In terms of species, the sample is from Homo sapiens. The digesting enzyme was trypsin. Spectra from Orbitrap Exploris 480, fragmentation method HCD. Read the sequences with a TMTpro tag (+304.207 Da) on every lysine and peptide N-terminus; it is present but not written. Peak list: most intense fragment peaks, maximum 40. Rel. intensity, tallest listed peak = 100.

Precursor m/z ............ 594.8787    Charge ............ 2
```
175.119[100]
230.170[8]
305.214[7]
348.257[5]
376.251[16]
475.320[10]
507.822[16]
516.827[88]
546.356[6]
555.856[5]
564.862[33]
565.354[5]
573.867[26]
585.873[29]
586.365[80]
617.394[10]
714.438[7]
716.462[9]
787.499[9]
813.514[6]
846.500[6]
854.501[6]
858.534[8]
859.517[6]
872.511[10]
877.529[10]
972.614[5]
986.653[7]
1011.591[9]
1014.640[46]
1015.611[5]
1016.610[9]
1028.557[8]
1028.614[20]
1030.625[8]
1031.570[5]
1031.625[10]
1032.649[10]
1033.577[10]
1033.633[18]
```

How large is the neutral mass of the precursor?
Neutral mass = 2 × (m/z − 1.00728) = 1187.743 Da.

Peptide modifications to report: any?
No modifications to list.

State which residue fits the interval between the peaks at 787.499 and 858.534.
Observed 71.035, residue mass 71.037, matched to alanine (A).

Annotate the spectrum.
175.119 = y1; 305.214 = cleaved tag; 348.257 = a1; 376.251 = b1; 475.320 = b2; 507.822 = b8^2+; 546.356 = b3; 585.873 = parent-H2O^2+; 586.365 = parent-NH3^2+; 617.394 = b4; 714.438 = y7; 716.462 = b5; 787.499 = b6; 858.534 = b7; 1014.640 = b8

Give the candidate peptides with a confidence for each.
  AVAAVAARR - 99%

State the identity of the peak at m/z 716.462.
The annotation at m/z 716.462 is b5, which stands for the first 5 residues (AVAAV), charge 1+.